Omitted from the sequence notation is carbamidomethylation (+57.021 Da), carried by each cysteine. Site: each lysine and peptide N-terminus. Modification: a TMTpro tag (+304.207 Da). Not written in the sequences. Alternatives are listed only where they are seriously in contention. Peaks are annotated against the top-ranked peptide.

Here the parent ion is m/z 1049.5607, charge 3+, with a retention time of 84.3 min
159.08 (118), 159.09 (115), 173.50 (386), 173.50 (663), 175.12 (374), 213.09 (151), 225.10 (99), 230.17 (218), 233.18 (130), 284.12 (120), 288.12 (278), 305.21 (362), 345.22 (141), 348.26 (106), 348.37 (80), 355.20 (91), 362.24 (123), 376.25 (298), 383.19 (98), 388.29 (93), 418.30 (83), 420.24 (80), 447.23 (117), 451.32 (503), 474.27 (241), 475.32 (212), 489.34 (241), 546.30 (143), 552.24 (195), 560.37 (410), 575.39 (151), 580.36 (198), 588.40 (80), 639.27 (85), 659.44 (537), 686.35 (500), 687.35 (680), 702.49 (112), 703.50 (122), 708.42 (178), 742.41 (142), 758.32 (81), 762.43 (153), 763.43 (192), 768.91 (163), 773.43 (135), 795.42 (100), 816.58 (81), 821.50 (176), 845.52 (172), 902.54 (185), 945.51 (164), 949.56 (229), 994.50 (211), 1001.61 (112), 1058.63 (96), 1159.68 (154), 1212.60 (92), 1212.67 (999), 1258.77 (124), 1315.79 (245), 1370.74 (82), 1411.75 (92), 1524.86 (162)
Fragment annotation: 159.09 is immonium W, 175.12 is y(1), 305.21 is whole tag, 348.26 is a(1), 355.20 is internal VGTP, 376.25 is b(1), 447.23 is y(5), 489.34 is b(2), 546.30 is y(6), 552.24 is internal PGGPQD, 560.37 is b(3), 659.44 is b(4), 773.43 is y(8), 845.52 is b(5), 902.54 is b(6), 945.51 is y(10), 994.50 is y(21)^2, 1001.61 is b(7), 1058.63 is b(8), 1159.68 is b(9), 1212.67 is y(13)
Plausible peptides:
1. ALAVWGVGTPGGPQDSHPGLTAQVVSAGGR [high, 99%]
PTMs: only the fixed ones | Precursor error: +0.3 ppm | Explained intensity: 39% | Source protein: tRNA (34-2'-O)-methyltransferase regulator WDR6 (Wdr6, Q5XFW6) | Protein's organism: Rattus norvegicus | Observed mass: 3145.660 Da

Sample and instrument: The sample originates from Rattus norvegicus. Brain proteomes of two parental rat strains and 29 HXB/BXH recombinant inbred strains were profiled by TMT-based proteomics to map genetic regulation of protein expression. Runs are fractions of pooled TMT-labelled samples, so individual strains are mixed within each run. The sample: material: whole brain. Cleaved with trypsin. Acquisition details: instrument Orbitrap Fusion, fragmentation HCD.